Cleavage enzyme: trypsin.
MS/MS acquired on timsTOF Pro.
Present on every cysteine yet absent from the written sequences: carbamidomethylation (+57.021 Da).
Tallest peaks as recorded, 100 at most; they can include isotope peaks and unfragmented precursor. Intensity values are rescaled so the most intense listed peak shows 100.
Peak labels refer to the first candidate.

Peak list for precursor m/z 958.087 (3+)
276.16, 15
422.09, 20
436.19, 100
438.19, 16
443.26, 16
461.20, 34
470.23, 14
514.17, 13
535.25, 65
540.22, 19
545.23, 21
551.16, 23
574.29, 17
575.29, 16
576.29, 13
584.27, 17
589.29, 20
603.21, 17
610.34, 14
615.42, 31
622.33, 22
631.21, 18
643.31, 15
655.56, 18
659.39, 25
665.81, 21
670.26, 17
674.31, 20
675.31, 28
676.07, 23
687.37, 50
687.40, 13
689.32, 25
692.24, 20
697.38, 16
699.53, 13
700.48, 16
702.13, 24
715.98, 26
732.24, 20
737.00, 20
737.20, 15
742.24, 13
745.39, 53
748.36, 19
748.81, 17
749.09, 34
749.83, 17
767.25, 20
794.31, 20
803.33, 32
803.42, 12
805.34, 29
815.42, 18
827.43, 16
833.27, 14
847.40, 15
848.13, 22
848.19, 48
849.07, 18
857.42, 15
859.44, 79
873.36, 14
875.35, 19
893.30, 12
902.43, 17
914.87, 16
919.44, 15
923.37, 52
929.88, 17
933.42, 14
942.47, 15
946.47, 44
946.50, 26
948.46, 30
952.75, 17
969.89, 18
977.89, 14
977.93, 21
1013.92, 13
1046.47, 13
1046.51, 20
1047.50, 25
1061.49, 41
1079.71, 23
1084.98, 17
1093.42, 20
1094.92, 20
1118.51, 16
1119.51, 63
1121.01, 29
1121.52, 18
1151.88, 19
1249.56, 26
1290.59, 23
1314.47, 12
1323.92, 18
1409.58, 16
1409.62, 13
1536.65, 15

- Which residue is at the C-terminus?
  Lysine (K)

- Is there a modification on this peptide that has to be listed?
  Modifications to report: none.

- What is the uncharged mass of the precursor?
  2871.239 Da, found by subtracting 1.00728 from the m/z and multiplying the difference by 3.

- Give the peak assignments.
  436.19 y3+
461.20 int TDLM
535.25 y4+
574.29 b5+
687.37 b6+
745.39 y6+
748.81 y14++
847.40 b7+
859.44 y8+
946.47 y9+
977.89 y20++
1046.51 b10+
1061.49 y10+
1093.42 y22++
1118.51 y11+
1249.56 y12+
1409.58 y13+

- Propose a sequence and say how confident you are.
  ITDLMICAGADGASSCMGDSGGPLVCEK [very strong, 99%]

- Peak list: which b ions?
  b5, b6, b7 and b10.